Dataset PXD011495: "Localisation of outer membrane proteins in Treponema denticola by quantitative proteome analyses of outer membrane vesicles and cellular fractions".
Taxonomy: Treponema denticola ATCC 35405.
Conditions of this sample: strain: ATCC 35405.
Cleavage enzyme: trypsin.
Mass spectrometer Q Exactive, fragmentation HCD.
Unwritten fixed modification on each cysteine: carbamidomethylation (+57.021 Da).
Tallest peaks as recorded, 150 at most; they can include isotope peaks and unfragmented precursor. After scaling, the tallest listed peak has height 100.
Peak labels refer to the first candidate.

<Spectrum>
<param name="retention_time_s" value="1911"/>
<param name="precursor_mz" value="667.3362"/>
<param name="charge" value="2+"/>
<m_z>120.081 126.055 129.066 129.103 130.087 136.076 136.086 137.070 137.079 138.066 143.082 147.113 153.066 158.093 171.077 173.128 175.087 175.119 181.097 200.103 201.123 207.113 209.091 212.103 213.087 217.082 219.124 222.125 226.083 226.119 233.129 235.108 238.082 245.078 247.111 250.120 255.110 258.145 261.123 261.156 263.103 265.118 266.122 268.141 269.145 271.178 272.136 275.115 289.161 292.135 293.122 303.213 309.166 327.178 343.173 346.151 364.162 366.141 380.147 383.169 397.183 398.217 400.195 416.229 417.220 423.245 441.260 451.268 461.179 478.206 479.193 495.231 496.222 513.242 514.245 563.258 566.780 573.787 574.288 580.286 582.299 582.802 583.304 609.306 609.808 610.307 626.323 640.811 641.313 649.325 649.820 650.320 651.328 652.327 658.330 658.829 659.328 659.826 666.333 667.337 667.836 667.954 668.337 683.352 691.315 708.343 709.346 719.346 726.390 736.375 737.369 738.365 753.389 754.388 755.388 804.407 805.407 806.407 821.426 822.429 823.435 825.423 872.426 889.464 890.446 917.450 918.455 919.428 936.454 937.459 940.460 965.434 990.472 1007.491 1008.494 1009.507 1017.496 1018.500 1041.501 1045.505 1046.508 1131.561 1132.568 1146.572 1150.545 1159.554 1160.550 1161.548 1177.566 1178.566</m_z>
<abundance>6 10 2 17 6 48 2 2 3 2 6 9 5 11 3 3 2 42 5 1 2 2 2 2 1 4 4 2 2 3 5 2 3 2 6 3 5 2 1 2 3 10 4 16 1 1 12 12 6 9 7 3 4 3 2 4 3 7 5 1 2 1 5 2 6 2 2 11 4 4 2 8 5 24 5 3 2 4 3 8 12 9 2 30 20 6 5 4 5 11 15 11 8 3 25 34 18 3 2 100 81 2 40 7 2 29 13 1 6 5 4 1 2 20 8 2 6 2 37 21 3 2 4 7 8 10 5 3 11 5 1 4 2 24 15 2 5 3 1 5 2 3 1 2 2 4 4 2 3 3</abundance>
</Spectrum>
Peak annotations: 129.066 (int. GA); 136.076 (immonium Y); 137.079 (immonium Y isotope); 143.082 (a1); 158.093 (y1-NH3); 171.077 (b1); 175.119 (y1); 207.113 (int. AY-CO); 235.108 (int. AY); 272.136 (y2-NH3); 289.161 (y2); 309.166 (b2-H2O); 327.178 (b2); 343.173 (int. RAD); 398.217 (b3); 400.195 (y3-NH3); 417.220 (y3); 495.231 (b4-H2O); 513.242 (b4); 514.245 (b4 isotope); 563.258 (y4-NH3); 573.787 (y10-NH3²⁺); 574.288 (y10-NH3²⁺ isotope); 580.286 (y4); 582.299 (y10²⁺); 582.802 (y10²⁺ isotope); 583.304 (y10²⁺ 2nd isotope); 609.306 (b5-NH3); 610.307 (b5-NH3 isotope); 626.323 (b5); 658.330 (precursor-H2O²⁺); 658.829 (precursor-H2O²⁺ isotope); 659.328 (precursor-H2O²⁺ 2nd isotope); 659.826 (precursor-H2O²⁺ 3rd isotope); 667.337 (precursor²⁺); 667.836 (precursor²⁺ isotope); 668.337 (precursor²⁺ 2nd isotope); 683.352 (b6); 691.315 (y6-NH3); 708.343 (y6); 709.346 (y6 isotope); 726.390 (a7); 736.375 (b7-H2O); 754.388 (b7); 755.388 (b7 isotope); 804.407 (y7-NH3); 821.426 (y7); 822.429 (y7 isotope); 823.435 (y7 2nd isotope); 917.450 (b8); 918.455 (b8 isotope); 919.428 (y8-NH3); 936.454 (y8); 937.459 (y8 isotope); 990.472 (y9-NH3); 1007.491 (y9); 1008.494 (y9 isotope); 1045.505 (b9); 1046.508 (b9 isotope); 1131.561 (a10); 1132.568 (a10 isotope); 1146.572 (y10-NH3); 1159.554 (b10); 1160.550 (b10 isotope); 1161.548 (b10 2nd isotope)
Suggested sequence: [Acetyl]-QRADLGAYQNR
Probability: 0.90
Lower-ranked matches: n/a
Error: +3.3 ppm
Intensity explained: 68%
Cleavages seen: 10 of 10
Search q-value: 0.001